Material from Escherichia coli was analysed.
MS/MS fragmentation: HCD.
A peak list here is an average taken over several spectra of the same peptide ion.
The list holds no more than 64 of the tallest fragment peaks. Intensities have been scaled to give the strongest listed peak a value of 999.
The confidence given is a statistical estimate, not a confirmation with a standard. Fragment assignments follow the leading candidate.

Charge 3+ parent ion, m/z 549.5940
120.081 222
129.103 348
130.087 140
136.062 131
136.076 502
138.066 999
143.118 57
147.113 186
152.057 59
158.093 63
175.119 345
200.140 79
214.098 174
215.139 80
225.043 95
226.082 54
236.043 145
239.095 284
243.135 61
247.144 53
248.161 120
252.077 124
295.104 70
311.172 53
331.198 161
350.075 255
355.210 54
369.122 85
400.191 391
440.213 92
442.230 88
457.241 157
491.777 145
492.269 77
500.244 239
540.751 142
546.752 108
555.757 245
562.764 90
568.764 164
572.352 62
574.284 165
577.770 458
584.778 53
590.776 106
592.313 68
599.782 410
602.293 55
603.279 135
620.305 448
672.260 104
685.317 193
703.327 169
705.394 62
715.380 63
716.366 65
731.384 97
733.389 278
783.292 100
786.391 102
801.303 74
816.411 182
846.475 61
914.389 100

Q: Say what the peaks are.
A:
m/z 147.113: y1 +K
m/z 248.161: y2 +T
m/z 672.260: y5 +NET(ph)
m/z 801.303: y6 +E
m/z 914.389: y7 +L
m/z 200.140: b2 +KA
m/z 457.241: b4 +EQ
m/z 620.305: b5 +Y
m/z 733.389: b6 +L
m/z 846.475: b7 +L
m/z 129.103: y1-H2O
m/z 130.087: y1-NH3
m/z 331.198: y3-H3PO4
m/z 574.284: y5-H3PO4
m/z 703.327: y6-H3PO4
m/z 783.292: y6-H2O
m/z 816.411: y7-H3PO4
m/z 311.172: b3-H2O
m/z 440.213: b4-NH3
m/z 602.293: b5-H2O
m/z 603.279: b5-NH3
m/z 715.380: b6-H2O
m/z 716.366: b6-NH3
m/z 592.313: a5
m/z 705.394: a6
m/z 136.076: imm. Y

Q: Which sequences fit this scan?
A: KAEQYLLENET(ph)TK
Chance of being right: 95%
Other contenders: none found

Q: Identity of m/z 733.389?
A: m/z 733.389 = b6; the first 6 residues (KAEQYL), charge 1+.

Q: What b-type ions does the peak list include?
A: b2, b4, b5, b6 and b7.

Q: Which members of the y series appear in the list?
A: y1, y2, y5, y6 and y7.

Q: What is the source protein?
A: Aspartate aminotransferase (aspC, P00509), residues 51 to 63.